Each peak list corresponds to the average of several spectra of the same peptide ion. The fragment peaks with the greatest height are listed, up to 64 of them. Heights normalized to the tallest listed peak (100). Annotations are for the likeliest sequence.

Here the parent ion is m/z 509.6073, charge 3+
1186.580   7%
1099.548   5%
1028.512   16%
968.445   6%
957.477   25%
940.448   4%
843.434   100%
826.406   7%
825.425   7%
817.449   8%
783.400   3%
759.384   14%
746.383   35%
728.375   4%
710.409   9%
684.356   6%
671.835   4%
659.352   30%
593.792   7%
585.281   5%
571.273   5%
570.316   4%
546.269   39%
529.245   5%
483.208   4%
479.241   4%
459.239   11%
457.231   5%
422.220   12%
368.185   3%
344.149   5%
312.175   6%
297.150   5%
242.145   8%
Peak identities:
312.175  y2 +HR
459.239  y3 +F
546.269  y4 +S
659.352  y5 +I
746.383  y6 +S
843.434  y7 +P
422.220  y7 2+
957.477  y8 +N
479.241  y8 2+
1028.512  y9 +A
1099.548  y10 +A
1186.580  y11 +S
593.792  y11 2+
671.835  y13 2+ +GV
242.145  b3 +LAG
570.316  b7
684.356  b8 +N
529.245  y4-NH3
728.375  y6-H2O
825.425  y7-H2O
826.406  y7-NH3
940.448  y8-NH3
585.281  y11-NH3 2+
344.149  SAAN internal
Assignment: LAGVSAANPSISFHR 0.99
Modifications: none
Formula: C67H107N21O20
Monoisotopic mass: 1525.8001 Da
Bond coverage: 12 of 14

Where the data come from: Source species: Zea mays. For these spectra the fragmentation method was CID.